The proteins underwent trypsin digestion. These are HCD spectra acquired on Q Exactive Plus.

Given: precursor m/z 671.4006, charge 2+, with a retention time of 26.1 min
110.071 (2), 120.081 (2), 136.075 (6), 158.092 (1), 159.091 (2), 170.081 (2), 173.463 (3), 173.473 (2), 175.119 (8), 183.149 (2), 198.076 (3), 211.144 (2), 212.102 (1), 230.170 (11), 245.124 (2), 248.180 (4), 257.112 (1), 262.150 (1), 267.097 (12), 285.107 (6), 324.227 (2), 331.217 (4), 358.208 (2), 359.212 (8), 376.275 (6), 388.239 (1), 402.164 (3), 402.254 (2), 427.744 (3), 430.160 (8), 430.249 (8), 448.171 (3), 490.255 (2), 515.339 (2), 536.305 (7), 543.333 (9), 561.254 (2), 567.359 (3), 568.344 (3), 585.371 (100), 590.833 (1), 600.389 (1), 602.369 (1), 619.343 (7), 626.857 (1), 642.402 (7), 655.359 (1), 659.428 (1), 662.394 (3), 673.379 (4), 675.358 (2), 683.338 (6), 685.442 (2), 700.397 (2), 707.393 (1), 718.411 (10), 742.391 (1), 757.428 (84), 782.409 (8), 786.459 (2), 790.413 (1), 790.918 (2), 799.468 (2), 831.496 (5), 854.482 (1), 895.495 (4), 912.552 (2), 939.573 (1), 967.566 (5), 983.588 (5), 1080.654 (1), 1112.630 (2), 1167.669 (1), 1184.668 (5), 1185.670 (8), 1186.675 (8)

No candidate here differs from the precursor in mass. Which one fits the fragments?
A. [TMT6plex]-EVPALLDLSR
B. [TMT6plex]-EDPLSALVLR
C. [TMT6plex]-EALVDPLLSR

C, that is, [TMT6plex]-EALVDPLLSR.

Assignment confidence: 0.99
Annotated peaks: {"158.092": "y1-17", "175.119": "y1", "183.149": "PL-28 internal", "211.144": "PL internal", "230.170": "intact tag", "245.124": "y2-17", "262.150": "y2", "324.227": "PLL internal", "331.217": "a1", "358.208": "y3-17", "359.212": "b1", "402.254": "a2", "430.249": "b2", "515.339": "a3", "543.333": "b3", "567.359": "y5-18", "568.344": "y5-17", "585.371": "y5", "642.402": "b4", "662.394": "prec-18^2", "700.397": "y6", "757.428": "b5", "799.468": "y7", "854.482": "b6", "912.552": "y8", "939.573": "a7", "967.566": "b7", "983.588": "y9", "1080.654": "b8"}